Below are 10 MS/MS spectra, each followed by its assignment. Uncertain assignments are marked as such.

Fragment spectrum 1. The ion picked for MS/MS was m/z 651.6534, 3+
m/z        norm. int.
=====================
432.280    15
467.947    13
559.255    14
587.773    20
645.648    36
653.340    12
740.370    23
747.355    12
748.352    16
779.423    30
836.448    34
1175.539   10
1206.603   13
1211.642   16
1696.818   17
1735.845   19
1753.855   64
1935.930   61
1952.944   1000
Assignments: y3 +AK[+86.0368]K 432.28 | y6 +PSY 779.42 | y7 +G 836.45 | y11 1206.60 | y15 1696.82 | y16 +G 1753.86 | b7 747.36 | b11²⁺ 559.26 | b12²⁺ +G 587.77 | y16-H2O 1735.85 | parent-H2O³⁺ 645.65 | parent 1952.94
Sequence: AQGPQHQPGSEGPSYAK[+86.0368]K
Match confidence: 0.40

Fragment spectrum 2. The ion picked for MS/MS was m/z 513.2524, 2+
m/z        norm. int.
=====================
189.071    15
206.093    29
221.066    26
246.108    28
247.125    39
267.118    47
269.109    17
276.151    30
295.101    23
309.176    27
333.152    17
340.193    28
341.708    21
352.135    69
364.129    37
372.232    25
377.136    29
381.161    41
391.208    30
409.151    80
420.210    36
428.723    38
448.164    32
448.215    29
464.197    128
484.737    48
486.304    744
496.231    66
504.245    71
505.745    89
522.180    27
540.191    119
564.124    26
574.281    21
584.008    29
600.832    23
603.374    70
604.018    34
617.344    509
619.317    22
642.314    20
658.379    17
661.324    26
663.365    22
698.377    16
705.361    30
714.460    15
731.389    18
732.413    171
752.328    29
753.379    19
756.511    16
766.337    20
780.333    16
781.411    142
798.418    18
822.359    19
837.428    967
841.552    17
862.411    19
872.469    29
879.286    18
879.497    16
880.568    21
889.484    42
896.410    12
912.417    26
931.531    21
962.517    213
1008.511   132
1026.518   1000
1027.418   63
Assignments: y3 +PK[+86.0368]R 486.30 | y4 +M 617.34 | y4²⁺ 309.18 | y6 +GY 837.43 | y7²⁺ +M 484.74 | b2 +GM 189.07 | b4 +GY 409.15 | b5 +M 540.19 | b5-H2O 522.18 | a4 381.16 | parent-H2O²⁺ 504.25 | MGY internal 352.14
Sequence: GMGYMPK[+86.0368]R
Match confidence: 0.70

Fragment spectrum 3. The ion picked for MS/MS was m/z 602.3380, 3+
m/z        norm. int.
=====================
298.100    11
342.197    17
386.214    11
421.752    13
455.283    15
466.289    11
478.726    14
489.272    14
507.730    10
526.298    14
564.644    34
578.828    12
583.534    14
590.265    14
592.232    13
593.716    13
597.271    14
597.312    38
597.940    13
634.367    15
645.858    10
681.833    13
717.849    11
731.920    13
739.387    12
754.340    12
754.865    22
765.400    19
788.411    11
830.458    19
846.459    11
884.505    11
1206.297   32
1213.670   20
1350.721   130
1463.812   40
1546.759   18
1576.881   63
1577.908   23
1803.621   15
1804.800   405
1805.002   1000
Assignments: y4 634.37 | y5²⁺ +H 386.21 | y6 +L 884.51 | y9 +ESI 1213.67 | y10 +H 1350.72 | y11 +I 1463.81 | y12 +L 1576.88 | y12³⁺ 526.30 | y13²⁺ +D 846.46 | y13³⁺ 564.64 | b3 +LDL 342.20 | b4 +I 455.28 | parent 1805.00
Sequence: LDLIHESILHK[+86.0368]C[+57.0215]IK
Match confidence: 0.35

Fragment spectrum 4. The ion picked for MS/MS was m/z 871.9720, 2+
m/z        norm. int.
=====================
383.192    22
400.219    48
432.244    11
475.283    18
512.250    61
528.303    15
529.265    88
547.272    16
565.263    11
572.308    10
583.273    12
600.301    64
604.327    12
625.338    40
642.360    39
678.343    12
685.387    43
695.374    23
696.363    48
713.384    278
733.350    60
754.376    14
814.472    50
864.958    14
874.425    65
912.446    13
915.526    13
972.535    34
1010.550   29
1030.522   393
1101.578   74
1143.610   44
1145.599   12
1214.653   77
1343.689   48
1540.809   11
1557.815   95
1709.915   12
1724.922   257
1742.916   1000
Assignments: y4 475.28 | y5 +E 604.33 | y7 +PL 814.47 | y8 +T 915.53 | y9 +G 972.54 | y10 +E 1101.58 | y11 +I 1214.65 | b4 642.36 | b3-NH3 512.25 | b4-NH3 625.34 | b5-NH3 754.38 | b7-NH3 912.45
Sequence: QWK[+86.0368]IEGTPLETVQK
Match confidence: 0.35

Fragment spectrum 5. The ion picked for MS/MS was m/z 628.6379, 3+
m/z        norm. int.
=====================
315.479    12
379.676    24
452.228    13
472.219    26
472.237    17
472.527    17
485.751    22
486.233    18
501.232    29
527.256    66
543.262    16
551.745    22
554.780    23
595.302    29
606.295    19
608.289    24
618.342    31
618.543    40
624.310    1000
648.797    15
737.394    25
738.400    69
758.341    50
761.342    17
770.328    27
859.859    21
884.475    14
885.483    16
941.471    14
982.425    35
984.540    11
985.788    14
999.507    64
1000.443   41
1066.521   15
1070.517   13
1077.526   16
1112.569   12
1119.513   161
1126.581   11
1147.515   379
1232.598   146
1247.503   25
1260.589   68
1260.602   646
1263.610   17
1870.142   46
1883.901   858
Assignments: y6 527.26 | y7 +P 624.31 | y8 +L 737.39 | y9 +F 884.48 | y10 +G 941.47 | y12 +QG 1126.58 | b6 758.34 | b6²⁺ 379.68 | b8²⁺ +QG 472.22 | b9 +G 1000.44 | b10 +F 1147.52 | b11 +L 1260.60 | y5-H2O 452.23 | y7-H2O 606.30 | y12-H2O²⁺ 554.78 | b9-H2O 982.43 | a10 1119.51 | a11 1232.60 | parent 1883.90 | y9 iso1 885.48
Sequence: GHYEAK[+72.0211]QGGFLPGGGSLH
Match confidence: 0.40

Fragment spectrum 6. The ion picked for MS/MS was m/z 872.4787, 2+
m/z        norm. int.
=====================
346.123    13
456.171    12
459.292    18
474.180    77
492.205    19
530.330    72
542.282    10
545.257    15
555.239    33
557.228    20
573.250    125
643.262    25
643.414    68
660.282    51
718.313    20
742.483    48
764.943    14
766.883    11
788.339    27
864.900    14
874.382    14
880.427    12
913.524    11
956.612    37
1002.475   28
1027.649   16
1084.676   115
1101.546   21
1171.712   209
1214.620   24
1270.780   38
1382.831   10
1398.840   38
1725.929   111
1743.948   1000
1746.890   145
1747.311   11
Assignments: y4 459.29 | y5 +A 530.33 | y6 +I 643.41 | y7 +V 742.48 | y8 +K[+86.0368] 956.61 | y9 +A 1027.65 | y10 +G 1084.68 | y11 +S 1171.71 | y12 +V 1270.78 | y13 +Q 1398.84 | b3 +SEE 346.12 | b4 +Q 474.18 | b5 +V 573.25 | b6 +S 660.28 | b8 +GA 788.34 | b9 +K[+86.0368] 1002.48 | b10 +V 1101.55 | b11 +I 1214.62 | b4-H2O 456.17 | b5-H2O 555.24 | b6-NH3 643.26 | a5 545.26 | parent 1743.95
Sequence: SEEQVSGAK[+86.0368]VIAQALK
Match confidence: 0.90
Precursor mass error: +0.8 ppm; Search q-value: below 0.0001; Order not shown by the fragments: S1-E3, Q13-K16

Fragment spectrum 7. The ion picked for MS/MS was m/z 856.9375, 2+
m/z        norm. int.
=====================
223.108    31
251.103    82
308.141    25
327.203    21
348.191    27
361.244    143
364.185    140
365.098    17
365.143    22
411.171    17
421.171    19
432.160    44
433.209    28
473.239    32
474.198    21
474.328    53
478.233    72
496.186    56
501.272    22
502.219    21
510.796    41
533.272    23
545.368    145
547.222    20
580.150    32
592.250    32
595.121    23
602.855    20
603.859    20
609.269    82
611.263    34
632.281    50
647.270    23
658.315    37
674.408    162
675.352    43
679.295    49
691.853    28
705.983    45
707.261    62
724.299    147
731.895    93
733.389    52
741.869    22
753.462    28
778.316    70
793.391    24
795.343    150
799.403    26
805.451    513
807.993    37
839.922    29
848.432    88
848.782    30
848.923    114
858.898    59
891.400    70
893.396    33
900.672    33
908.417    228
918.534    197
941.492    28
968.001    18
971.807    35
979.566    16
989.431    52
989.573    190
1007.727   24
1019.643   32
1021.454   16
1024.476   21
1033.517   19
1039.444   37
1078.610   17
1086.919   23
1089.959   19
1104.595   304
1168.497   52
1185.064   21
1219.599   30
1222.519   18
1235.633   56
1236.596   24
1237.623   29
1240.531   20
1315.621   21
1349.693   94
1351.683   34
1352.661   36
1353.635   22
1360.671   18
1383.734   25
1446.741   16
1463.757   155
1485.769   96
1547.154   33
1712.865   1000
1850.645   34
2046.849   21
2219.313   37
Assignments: y2 +K[+86.0368]K 361.24 | y3 +I 474.33 | y4 +A 545.37 | y5 +E 674.41 | y6 +M 805.45 | y7 +I 918.53 | y8 +A 989.57 | y9 +D 1104.60 | y10 +M 1235.63 | y11 +N 1349.69 | y11²⁺ 675.35 | y12²⁺ +L 731.90 | b2 +SY 251.10 | b3 +L 364.19 | b4 +N 478.23 | b5 +M 609.27 | b6 +D 724.30 | b7 +A 795.34 | b8 +I 908.42 | b9 +M 1039.44 | b10 +E 1168.50 | b5-NH3 592.25 | b6-NH3 707.26 | b7-NH3 778.32 | b8-NH3 891.40 | b9-H2O 1021.45 | b11-NH3 1222.52 | a2 223.11 | parent-NH3²⁺ 848.43 | parent 1712.87 | LNMD internal 474.20
Sequence: SYLNMDAIMEAIK[+86.0368]K
Match confidence: 0.45
Alternative assignments: SYLNMDAIMEAIKK[+86.0368], 0.40
The site of the modification is ambiguous.

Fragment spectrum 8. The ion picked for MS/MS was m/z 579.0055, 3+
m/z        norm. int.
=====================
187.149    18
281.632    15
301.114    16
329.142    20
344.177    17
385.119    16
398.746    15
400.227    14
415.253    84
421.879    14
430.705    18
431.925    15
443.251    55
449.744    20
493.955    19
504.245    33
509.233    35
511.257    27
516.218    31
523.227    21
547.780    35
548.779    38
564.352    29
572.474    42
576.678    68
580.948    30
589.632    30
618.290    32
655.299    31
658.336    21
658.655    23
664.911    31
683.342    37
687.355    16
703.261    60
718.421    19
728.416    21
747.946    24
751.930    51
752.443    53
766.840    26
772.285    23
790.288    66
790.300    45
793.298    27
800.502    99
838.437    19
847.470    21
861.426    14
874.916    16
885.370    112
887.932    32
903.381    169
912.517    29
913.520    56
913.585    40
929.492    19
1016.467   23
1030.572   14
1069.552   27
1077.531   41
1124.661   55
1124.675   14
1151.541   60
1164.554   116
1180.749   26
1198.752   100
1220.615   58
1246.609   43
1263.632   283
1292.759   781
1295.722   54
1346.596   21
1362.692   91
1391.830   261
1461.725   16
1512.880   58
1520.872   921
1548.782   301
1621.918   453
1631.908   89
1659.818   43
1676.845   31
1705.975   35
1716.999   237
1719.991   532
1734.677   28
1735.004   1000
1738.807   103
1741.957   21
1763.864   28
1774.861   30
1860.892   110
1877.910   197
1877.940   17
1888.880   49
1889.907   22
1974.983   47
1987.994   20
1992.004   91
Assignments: nothing assigned
Sequence: no confident match

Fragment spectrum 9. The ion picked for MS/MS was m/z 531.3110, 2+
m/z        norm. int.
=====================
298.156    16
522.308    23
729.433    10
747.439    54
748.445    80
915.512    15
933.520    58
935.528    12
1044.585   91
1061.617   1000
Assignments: y5 747.44 | y6 +W 933.52 | b6 915.51 | y5-H2O 729.43 | b2-NH3 298.16 | parent-H2O²⁺ 522.31 | parent 1061.62
Sequence: KWWK[+86.0368]SLK
Match confidence: 0.30
Alternative assignments: KWWKSLK[+86.0368], 0.05
The site of the modification is ambiguous.

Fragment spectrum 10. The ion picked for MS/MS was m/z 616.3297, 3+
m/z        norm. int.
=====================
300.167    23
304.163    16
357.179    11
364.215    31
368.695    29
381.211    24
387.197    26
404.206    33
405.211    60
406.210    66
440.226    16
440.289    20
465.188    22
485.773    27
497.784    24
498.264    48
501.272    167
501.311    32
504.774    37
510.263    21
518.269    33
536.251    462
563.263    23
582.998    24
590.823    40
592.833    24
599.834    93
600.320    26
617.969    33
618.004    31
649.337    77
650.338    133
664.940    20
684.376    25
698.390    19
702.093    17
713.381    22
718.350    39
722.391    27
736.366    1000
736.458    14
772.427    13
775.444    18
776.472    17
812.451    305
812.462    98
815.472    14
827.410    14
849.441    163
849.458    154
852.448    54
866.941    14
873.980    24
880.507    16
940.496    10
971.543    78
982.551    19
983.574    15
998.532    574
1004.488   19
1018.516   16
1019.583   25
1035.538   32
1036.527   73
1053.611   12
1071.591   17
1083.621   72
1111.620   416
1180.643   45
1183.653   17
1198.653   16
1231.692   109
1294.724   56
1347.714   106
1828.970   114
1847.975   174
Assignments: y2 +ER 304.16 | y3 +T 405.21 | y4 +M 536.25 | y5 +I 649.34 | y6 +S 736.37 | y7 +I 849.46 | y8 +W 1035.54 | y8²⁺ 518.27 | b5 501.27 | b7 +PK[+86.0368] 812.45 | b8 +W 998.53 | b9 +I 1111.62 | b10 +S 1198.65 | b10²⁺ 599.83 | b13²⁺ +IMT 772.43 | y3-H2O 387.20 | y6-H2O 718.35 | y8-NH3 1018.52 | b10-H2O 1180.64 | b10-H2O²⁺ 590.82 | b11-NH3 1294.72 | b12-NH3²⁺ 713.38 | a9 1083.62 | PK[+86.0368]WIS internal 698.39
Sequence: KGTDVPK[+86.0368]WISIMTER
Match confidence: 0.90
Precursor mass error: +0.8 ppm; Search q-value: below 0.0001; Order not shown by the fragments: K1-V5, P6-K7, E14-R15

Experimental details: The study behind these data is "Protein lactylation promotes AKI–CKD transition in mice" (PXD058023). Sample species: Mus musculus. Digestion enzyme: trypsin. The measurements were made on timsTOF Pro. Fragments with a clear isotope pattern were recalculated as singly charged ions.